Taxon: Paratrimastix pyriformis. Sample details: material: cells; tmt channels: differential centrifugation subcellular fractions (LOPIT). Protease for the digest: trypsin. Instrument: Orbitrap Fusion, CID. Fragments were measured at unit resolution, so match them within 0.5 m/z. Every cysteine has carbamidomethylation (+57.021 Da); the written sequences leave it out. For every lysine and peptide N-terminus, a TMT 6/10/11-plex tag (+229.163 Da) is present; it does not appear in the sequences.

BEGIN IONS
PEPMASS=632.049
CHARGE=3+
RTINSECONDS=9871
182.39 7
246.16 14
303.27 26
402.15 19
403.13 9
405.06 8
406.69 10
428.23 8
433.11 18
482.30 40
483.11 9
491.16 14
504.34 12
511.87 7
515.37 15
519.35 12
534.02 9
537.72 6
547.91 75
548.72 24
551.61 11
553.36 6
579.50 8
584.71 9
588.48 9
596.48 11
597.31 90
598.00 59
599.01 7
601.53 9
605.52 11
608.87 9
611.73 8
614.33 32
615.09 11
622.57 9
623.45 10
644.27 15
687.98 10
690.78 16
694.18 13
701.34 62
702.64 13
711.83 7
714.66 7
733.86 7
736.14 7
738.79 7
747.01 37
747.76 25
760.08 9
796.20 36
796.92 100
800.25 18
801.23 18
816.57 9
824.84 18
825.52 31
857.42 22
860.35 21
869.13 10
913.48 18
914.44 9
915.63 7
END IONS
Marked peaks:
246.16	y2 +AR
303.27	y3 +G
402.15	y4 +V
515.37	y5 +L
644.27	y6 +E
701.34	y7 +G
913.48	y9 +LV
491.16	b8 2+
547.91	b9 2+ +L
597.31	b10 2+ +V
747.01	b13 2+ +GEL
796.92	b14 2+ +V
824.84	b15 2+ +G
482.30	b8-H2O 2+
588.48	b10-H2O 2+
914.44	y9 isotope
Ranking:
1) AVAPNLSVLVGELVGAR, 0.99
Calculated monoisotopic mass: 1893.1250 Da | Backbone bonds with an ion: 8 of 16 | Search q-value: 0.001 | Observed mass: 1893.125 Da | Residues whose order the peaks leave open: A1-V8, A16-R17